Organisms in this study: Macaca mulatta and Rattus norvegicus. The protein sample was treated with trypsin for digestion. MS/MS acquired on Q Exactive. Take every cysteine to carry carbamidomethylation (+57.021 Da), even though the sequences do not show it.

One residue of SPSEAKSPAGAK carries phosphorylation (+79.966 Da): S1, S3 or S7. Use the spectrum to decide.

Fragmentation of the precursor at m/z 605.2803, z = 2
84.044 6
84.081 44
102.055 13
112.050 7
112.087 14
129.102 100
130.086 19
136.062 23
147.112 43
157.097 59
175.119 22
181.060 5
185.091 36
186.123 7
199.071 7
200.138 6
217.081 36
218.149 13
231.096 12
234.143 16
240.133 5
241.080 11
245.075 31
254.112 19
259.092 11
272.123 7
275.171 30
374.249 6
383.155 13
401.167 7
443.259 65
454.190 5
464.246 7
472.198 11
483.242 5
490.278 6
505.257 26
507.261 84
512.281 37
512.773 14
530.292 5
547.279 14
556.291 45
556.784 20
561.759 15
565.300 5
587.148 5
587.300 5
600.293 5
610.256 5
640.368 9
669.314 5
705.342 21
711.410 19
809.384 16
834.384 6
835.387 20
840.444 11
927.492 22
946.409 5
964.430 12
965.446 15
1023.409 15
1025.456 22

Modification site S7, peptide SPSEAKS[Phospho]PAGAK. b4 at 401.167, b5 at 472.198 and y8 at 809.384: consistent with S7, not with S3. Take b2 at 185.091, y8 at 809.384 and y10 at 1025.456: this evidence fits S7 and not S1.

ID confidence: very high
Peak identities: 84.044: E-H2O immonium, 84.081: K-NH3 immonium, 102.055: E immonium, 129.102: y1-H2O, 130.086: y1-NH3, 147.112: y1, 157.097: a2, 185.091: b2, 199.071: int SE-H2O, 200.138: y2-H2O, 217.081: int SE, 218.149: y2, 254.112: b3-H2O, 272.123: b3, 275.171: y3, 383.155: b4-H2O, 401.167: b4, 443.259: y5, 454.190: b5-H2O, 464.246: y10-H3PO4^2, 472.198: b5, 483.242: b11-H3PO4^2, 512.281: y6-H3PO4, 512.773: y11-H3PO4^2, 556.291: p-H3PO4^2, 561.759: y11^2, 600.293: b6, 610.256: y6, 640.368: y7-H3PO4, 669.314: b7-H3PO4, 711.410: y8-H3PO4, 809.384: y8, 840.444: y9-H3PO4, 927.492: y10-H3PO4, 1025.456: y10